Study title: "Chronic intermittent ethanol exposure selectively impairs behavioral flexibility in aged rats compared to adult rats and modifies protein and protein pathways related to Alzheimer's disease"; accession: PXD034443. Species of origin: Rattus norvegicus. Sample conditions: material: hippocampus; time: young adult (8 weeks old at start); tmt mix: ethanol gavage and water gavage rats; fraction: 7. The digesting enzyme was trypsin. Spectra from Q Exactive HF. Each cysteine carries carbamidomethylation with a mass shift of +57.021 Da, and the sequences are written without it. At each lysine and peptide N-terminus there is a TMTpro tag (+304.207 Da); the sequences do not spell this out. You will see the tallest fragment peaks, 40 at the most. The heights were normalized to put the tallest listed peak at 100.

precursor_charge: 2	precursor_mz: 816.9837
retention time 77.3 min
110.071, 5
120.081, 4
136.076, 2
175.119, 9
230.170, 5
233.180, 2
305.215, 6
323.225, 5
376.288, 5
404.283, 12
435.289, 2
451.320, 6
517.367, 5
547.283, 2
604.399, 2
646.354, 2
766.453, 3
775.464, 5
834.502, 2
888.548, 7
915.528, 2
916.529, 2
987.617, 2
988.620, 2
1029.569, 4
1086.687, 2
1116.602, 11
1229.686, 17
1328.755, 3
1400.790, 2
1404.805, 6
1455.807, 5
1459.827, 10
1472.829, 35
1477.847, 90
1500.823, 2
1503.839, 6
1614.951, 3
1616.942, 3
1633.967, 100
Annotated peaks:
175.119	y1+
547.283	y5+
646.354	y6+
915.528	y9+
1029.569	y10+
1116.602	y11+
1229.686	y12+
404.283	b1+
517.367	b2+
604.399	b3+
775.464	b5+
888.548	b6+
987.617	b7+
1086.687	b8+
376.288	a1+
305.215	whole tag
988.620	b7+ 13C
Peptide: VISNGLVVSGVER
ID confidence: 99%
Alternative assignments: -
Precursor error: -0.2 ppm; Intensity explained: 24%; Bonds covered: 9 of 12; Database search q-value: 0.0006; Observed mass: 1631.953 Da; Cleavage: one end was not made by the enzyme